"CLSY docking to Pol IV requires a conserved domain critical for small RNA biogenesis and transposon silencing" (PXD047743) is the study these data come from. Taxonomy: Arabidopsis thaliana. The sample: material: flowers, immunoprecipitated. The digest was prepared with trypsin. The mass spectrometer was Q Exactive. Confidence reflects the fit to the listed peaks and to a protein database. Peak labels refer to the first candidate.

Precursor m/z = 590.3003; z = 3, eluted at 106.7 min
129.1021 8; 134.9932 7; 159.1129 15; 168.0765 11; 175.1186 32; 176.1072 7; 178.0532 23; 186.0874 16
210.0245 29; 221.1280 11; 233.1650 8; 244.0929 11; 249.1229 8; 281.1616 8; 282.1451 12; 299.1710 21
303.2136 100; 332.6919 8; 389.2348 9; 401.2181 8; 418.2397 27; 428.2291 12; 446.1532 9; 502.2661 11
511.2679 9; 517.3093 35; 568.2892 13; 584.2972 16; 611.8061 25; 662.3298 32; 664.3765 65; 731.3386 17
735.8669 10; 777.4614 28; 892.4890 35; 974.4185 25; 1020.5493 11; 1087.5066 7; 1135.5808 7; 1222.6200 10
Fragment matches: y1 175.12, y2 303.21, y3 418.24, y4 517.31, y5 664.38, y5 2+ 332.69, y6 777.46, y6 2+ 389.23, y7 892.49, y8 1020.55, y9 1135.58, y9 2+ 568.29, y10 2+ 611.81, y11 2+ 662.33, y12 2+ 735.87, b2 186.09, b3 299.17, y3-NH3 401.22, y8-NH3 2+ 502.27, b2-H2O 168.08, b3-H2O 281.16, b3-NH3 282.15, b4-H2O 428.23, b7-H2O 731.34, b9-H2O 974.42, b10-H2O 1087.51, precursor-H2O 3+ 584.30, FT-CO internal 221.13, DQ internal 244.09, FT internal 249.12, SDQD internal 446.15
What it could be: {"QGLFTSDQDLFVDKR": "confident, 99%"}
Mods: none; Chemical formula: C78H121N21O26; Calculated monoisotopic mass: 1767.8792 Da; Intensity explained: 85%; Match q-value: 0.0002